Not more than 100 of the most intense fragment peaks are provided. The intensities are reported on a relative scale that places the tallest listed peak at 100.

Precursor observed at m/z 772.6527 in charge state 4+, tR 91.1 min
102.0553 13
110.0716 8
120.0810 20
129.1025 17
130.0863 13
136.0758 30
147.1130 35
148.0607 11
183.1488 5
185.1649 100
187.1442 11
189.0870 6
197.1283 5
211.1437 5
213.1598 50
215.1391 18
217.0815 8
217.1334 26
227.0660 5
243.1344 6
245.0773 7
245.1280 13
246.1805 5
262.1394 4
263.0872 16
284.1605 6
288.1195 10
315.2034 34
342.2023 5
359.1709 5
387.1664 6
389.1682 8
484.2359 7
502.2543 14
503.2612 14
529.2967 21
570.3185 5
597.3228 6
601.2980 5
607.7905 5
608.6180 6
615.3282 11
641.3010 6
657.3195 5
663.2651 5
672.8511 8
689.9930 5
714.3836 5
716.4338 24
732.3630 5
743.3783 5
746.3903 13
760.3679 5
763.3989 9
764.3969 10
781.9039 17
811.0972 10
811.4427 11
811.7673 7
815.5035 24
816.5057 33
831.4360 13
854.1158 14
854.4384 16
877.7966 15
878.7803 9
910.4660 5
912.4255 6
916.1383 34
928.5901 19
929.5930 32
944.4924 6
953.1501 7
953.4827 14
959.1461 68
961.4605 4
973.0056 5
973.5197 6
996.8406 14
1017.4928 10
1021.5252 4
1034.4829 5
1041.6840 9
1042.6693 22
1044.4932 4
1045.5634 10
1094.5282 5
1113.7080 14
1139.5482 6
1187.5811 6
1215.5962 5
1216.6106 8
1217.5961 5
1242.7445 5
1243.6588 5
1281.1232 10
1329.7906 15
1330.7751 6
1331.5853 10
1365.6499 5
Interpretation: VLEN[Deamidated]AEGARTTPSVVAFTADGERLVGMPAK
P(correct): 0.85
Modified residues: deamidation on N4; Chemical formula: C133H219N37O45S; Share of listed intensity explained: 48%; Backbone bonds with an ion: 16 of 29; Organism: Mus musculus
Assigned peaks: 147.1130 = y1 +K; 315.2034 = y3 +PA; 503.2612 = y5 +GM; 529.2967 = y10 2+; 1243.6588 = y12 +AD; 672.8511 = y13 2+ +T; 746.3903 = y14 2+ +F; 781.9039 = y15 2+ +A; 831.4360 = y16 2+ +V; 973.0056 = y19 2+ +PSV; 811.0972 = y24 3+; 854.1158 = y25 3+ +E; 877.7966 = y26 3+ +A; 916.1383 = y27 3+ +N[Deamidated]; 959.1461 = y28 3+ +E; 996.8406 = y29 3+ +L; 213.1598 = b2 +VL; 342.2023 = b3 +E; 657.3195 = b6 +N[Deamidated]AE; 763.3989 = b15 2+; 129.1025 = y1-H2O; 130.0863 = y1-NH3; 185.1649 = a2; 215.1391 = int. LE-CO; 217.0815 = int. EN[Deamidated]-CO; 227.0660 = int. EN[Deamidated]-H2O; 243.1344 = int. LE; 245.0773 = int. EN[Deamidated]; 284.1605 = int. PSV; 288.1195 = int. TAD; 102.0553 = immonium E; 120.0810 = immonium F

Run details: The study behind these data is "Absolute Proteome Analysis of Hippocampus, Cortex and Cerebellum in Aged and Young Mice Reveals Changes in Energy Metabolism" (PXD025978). Taxon: Mus musculus. Sample details: strain: C57BL/10J; extract: SDS lysate, MED FASP LysC and trypsin digest. Protein digestion was performed with trypsin. The mass spectrometer used was Q Exactive HF, with HCD as the fragmentation method.